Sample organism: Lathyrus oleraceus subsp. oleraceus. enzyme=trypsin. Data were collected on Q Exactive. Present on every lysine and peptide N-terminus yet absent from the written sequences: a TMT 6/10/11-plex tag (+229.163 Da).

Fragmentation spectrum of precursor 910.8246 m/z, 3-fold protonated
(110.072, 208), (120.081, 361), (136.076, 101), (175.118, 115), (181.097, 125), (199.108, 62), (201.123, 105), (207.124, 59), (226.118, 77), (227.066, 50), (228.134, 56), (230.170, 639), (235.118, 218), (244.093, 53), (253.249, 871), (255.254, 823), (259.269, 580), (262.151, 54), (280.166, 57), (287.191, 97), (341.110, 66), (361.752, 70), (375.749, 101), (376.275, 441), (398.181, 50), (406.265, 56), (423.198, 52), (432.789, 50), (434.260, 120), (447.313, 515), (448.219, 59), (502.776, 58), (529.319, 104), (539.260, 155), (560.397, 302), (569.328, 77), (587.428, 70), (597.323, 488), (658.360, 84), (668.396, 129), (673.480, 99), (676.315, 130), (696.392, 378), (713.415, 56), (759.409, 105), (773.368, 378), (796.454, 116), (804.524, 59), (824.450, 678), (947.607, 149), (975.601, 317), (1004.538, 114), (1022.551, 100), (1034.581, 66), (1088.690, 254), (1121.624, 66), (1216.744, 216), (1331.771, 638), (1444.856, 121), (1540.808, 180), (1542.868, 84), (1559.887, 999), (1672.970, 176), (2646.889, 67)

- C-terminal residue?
  Lysine, i.e. K.

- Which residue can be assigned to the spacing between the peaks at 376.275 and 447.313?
  Taking the difference yields 71.038, in agreement with alanine (A), residue mass 71.037.

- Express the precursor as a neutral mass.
  Multiplying (m/z − 1.00728) by 3 gives a neutral mass of 2729.452 Da.

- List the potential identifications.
  GFYVQPTVFSNVQDDMLIAK
Chance of being right: 99%

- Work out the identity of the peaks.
  376.275 (y1), 447.313 (y2), 560.397 (y3), 673.480 (y4), 804.524 (y5), 1034.581 (y7), 287.191 (b1), 434.260 (b2), 597.323 (b3), 696.392 (b4), 824.450 (b5), 1022.551 (b7), 1121.624 (b8), 1004.538 (b7-H2O), 406.265 (a2), 569.328 (a3), 668.396 (a4), 796.454 (a5), 448.219 (int(VFSN)), 120.081 (Imm-F), 136.076 (Imm-Y), 230.170 (cleaved tag)

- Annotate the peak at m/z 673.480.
  What appears at m/z 673.480 is y4, namely the last 4 residues (LIAK), charge 1+.